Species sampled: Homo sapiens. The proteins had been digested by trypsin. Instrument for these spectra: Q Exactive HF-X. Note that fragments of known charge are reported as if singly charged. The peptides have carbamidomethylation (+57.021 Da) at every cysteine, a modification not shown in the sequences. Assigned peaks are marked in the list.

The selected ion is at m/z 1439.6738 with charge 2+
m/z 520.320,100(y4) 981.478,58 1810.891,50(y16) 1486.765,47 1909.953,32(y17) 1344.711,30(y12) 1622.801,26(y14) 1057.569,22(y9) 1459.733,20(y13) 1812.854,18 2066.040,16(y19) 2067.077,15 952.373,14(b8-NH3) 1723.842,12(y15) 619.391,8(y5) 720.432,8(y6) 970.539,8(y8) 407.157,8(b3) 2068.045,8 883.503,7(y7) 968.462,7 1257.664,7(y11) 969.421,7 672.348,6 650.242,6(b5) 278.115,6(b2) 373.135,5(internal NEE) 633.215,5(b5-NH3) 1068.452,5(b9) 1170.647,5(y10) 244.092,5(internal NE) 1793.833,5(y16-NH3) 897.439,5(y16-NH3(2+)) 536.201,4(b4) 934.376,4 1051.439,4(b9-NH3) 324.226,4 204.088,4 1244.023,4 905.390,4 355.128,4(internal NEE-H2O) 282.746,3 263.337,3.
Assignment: YNEENYGVVSTYDSSLSSYTVPLER(+6.02) (0.99)
Modifications: a heavy SILAC label on R25
Formula: C120[13C]6H186N30O47
Mass error: +1.5 ppm
Bonds covered: 19 of 24
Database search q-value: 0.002
Taxon: Homo sapiens
Residues whose order the peaks leave open: Y1-N2, G7-V8, P22-R25